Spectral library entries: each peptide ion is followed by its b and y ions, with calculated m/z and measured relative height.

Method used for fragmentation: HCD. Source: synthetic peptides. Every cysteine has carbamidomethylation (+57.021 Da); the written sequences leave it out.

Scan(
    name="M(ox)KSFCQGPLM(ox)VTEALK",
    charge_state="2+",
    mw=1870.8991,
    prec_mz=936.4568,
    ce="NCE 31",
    mz_array=[147.113, 260.197, 276.138, 331.234, 363.170, 460.277, 510.238, 561.324, 660.393, 798.327, 862.939, 1017.565, 1074.586, 1202.645, 1362.676, 1596.776],
    intensity_array=[48, 19, 100, 37, 37, 15, 15, 33, 19, 19, 19, 19, 81, 15, 19, 19],
    ann=["y(1)", "y(2)", "b(2)", "y(3)", "b(3)", "y(4)", "b(4)", "y(5)", "y(6)", "b(6)", "y(15)++", "y(9)", "y(10)", "y(11)", "y(12)", "y(14)"]
)

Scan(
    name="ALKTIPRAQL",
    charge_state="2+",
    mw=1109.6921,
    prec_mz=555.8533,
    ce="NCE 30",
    mz_array=[132.102, 185.128, 313.223, 414.271, 463.793, 487.299, 490.306, 520.335, 527.355, 584.352, 697.436, 798.483, 926.578],
    intensity_array=[6, 11, 9, 15, 68, 2, 5, 9, 10, 69, 32, 100, 25],
    ann=["y(1)", "b(2)", "b(3)", "b(4)", "y(8)++", "y(4)", "b(9)++", "y(9)++", "b(5)", "y(5)", "y(6)", "y(7)", "y(8)"]
)

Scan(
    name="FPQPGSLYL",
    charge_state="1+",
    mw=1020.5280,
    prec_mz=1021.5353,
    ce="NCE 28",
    mz_array=[245.128, 295.165, 373.187, 408.249, 470.240, 527.261, 614.293, 649.356, 727.377, 777.414, 874.467, 890.441],
    intensity_array=[4, 1, 10, 1, 2, 4, 6, 100, 19, 7, 9, 16],
    ann=["b(2)", "y(2)", "b(3)", "y(3)", "b(4)", "b(5)", "b(6)", "y(6)", "b(7)", "y(7)", "y(8)", "b(8)"]
)

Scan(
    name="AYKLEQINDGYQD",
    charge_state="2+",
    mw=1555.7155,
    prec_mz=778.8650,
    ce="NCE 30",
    mz_array=[134.045, 235.108, 262.103, 363.203, 425.167, 476.287, 597.215, 605.329, 711.258, 733.388, 824.342, 846.472, 960.515, 1075.542, 1132.563, 1295.627],
    intensity_array=[9, 8, 100, 14, 14, 35, 5, 35, 15, 33, 6, 39, 9, 18, 29, 21],
    ann=["y(1)", "b(2)", "y(2)", "b(3)", "y(3)", "b(4)", "y(5)", "b(5)", "y(6)", "b(6)", "y(7)", "b(7)", "b(8)", "b(9)", "b(10)", "b(11)"]
)

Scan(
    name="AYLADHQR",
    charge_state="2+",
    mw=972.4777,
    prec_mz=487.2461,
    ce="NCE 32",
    mz_array=[175.119, 235.108, 278.135, 303.178, 313.654, 348.192, 370.196, 440.236, 451.728, 555.263, 626.300, 739.385, 902.448],
    intensity_array=[9, 51, 5, 10, 17, 11, 37, 56, 14, 39, 100, 88, 5],
    ann=["y(1)", "b(2)", "y(4)++", "y(2)", "y(5)++", "b(3)", "y(6)++", "y(3)", "y(7)++", "y(4)", "y(5)", "y(6)", "y(7)"]
)

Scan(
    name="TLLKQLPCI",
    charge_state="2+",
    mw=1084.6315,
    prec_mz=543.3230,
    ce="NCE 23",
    mz_array=[132.102, 215.139, 292.133, 328.223, 389.185, 397.760, 436.257, 456.318, 477.776, 492.799, 502.269, 584.377, 630.328, 697.461, 758.423, 794.513, 871.507, 954.544],
    intensity_array=[8, 47, 15, 8, 100, 9, 6, 2, 27, 3, 4, 6, 3, 83, 23, 9, 68, 16],
    ann=["y(1)", "b(2)", "y(2)", "b(3)", "y(3)", "b(7)++", "y(7)++", "b(4)", "b(8)++", "y(8)++", "y(4)", "b(5)", "y(5)", "b(6)", "y(6)", "b(7)", "y(7)", "b(8)"]
)

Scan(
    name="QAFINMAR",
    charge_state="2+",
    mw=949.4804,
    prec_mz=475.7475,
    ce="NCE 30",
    mz_array=[175.119, 200.103, 246.156, 302.665, 347.171, 376.200, 377.197, 491.239, 604.324, 751.392, 822.429],
    intensity_array=[17, 11, 9, 2, 8, 2, 18, 100, 52, 91, 17],
    ann=["y(1)", "b(2)", "y(2)", "y(5)++", "b(3)", "y(6)++", "y(3)", "y(4)", "y(5)", "y(6)", "y(7)"]
)

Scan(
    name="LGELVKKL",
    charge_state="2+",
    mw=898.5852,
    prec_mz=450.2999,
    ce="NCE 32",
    mz_array=[132.102, 171.113, 260.197, 300.155, 300.726, 365.247, 384.753, 388.292, 393.758, 413.239, 487.360, 512.308, 600.444, 640.403, 729.487, 768.498, 786.508],
    intensity_array=[14, 50, 44, 97, 7, 11, 5, 55, 58, 15, 33, 5, 32, 2, 19, 13, 100],
    ann=["y(1)", "b(2)", "y(2)", "b(3)", "y(5)++", "y(6)++", "b(7)++", "y(3)", "y(7)++", "b(4)", "y(4)", "b(5)", "y(5)", "b(6)", "y(6)", "b(7)", "y(7)"]
)

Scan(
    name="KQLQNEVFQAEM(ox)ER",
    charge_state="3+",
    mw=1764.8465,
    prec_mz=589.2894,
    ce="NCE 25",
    mz_array=[175.119, 257.161, 290.623, 304.162, 306.677, 326.142, 370.245, 371.198, 390.171, 420.732, 451.197, 463.705, 494.267, 498.303, 513.240, 558.296, 580.240, 593.814, 612.346, 651.277, 658.336, 741.389, 779.335, 840.457, 926.404, 987.526, 1025.472, 1115.584],
    intensity_array=[6, 2, 2, 7, 4, 11, 9, 59, 15, 20, 14, 46, 11, 11, 3, 9, 47, 9, 11, 100, 1, 65, 55, 74, 54, 16, 4, 3],
    ann=["y(1)", "b(2)", "y(4)++", "y(2)", "b(5)++", "y(5)++", "b(3)", "b(6)++", "y(6)++", "b(7)++", "y(3)", "y(7)++", "b(8)++", "b(4)", "y(8)++", "b(9)++", "y(4)", "b(10)++", "b(5)", "y(5)", "b(11)++", "b(6)", "y(6)", "b(7)", "y(7)", "b(8)", "y(8)", "b(9)"]
)

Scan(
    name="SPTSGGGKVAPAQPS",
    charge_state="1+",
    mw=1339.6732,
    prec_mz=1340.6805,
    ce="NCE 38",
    mz_array=[106.050, 185.092, 203.103, 286.140, 373.172, 430.193, 487.215, 499.251, 544.236, 570.288, 672.331, 771.400, 842.437, 939.489],
    intensity_array=[9, 30, 18, 26, 16, 12, 19, 15, 33, 9, 100, 87, 73, 10],
    ann=["y(1)", "b(2)", "y(2)", "b(3)", "b(4)", "b(5)", "b(6)", "y(5)", "b(7)", "y(6)", "b(8)", "b(9)", "b(10)", "b(11)"]
)

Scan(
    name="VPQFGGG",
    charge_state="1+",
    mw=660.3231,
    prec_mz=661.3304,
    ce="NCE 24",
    mz_array=[190.082, 197.128, 325.187, 337.151, 465.209, 472.255, 529.277, 562.262, 586.298],
    intensity_array=[7, 16, 55, 6, 37, 67, 39, 100, 20],
    ann=["y(3)", "b(2)", "b(3)", "y(4)", "y(5)", "b(4)", "b(5)", "y(6)", "b(6)"]
)

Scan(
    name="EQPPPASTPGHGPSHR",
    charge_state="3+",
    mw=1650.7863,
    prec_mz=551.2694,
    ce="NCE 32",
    mz_array=[175.119, 258.108, 277.146, 345.675, 422.712, 473.236, 496.263, 516.752, 552.271, 553.284, 578.773, 600.797, 627.299, 649.323, 690.343, 697.850, 747.365, 844.417, 945.465, 1032.497, 1103.534, 1200.587],
    intensity_array=[4, 16, 2, 4, 8, 3, 7, 4, 5, 15, 2, 58, 1, 100, 1, 76, 2, 14, 2, 3, 1, 14],
    ann=["y(1)", "b(2)", "y(5)++", "y(6)++", "y(8)++", "y(9)++", "y(4)", "y(10)++", "y(11)++", "y(5)", "b(12)++", "y(12)++", "b(13)++", "y(13)++", "y(6)", "y(14)++", "y(7)", "y(8)", "y(9)", "y(10)", "y(11)", "y(12)"]
)

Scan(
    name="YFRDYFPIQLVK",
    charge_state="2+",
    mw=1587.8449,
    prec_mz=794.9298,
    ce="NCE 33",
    mz_array=[147.113, 246.181, 359.265, 487.324, 495.229, 551.771, 582.267, 615.801, 672.343, 697.461, 745.330, 892.399, 1102.536, 1230.594, 1343.678, 1442.747],
    intensity_array=[77, 53, 29, 14, 100, 23, 11, 60, 16, 22, 15, 100, 86, 65, 31, 22],
    ann=["y(1)", "y(2)", "y(3)", "y(4)", "b(7)++", "b(8)++", "b(4)", "b(9)++", "b(10)++", "y(6)", "b(5)", "b(6)", "b(8)", "b(9)", "b(10)", "b(11)"]
)

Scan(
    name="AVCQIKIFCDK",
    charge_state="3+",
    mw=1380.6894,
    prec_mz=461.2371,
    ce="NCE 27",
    mz_array=[147.113, 171.113, 262.140, 331.143, 405.713, 422.170, 459.202, 462.255, 526.284, 560.786, 569.239, 572.286, 606.299, 655.833, 682.323, 700.381, 810.418, 923.502],
    intensity_array=[3, 9, 3, 2, 1, 3, 1, 1, 2, 1, 8, 2, 100, 15, 7, 5, 5, 5],
    ann=["y(1)", "b(2)", "y(2)", "b(3)", "y(6)++", "y(3)", "b(4)", "y(7)++", "y(8)++", "b(9)++", "y(4)", "b(5)", "y(9)++", "y(10)++", "y(5)", "b(6)", "y(6)", "y(7)"]
)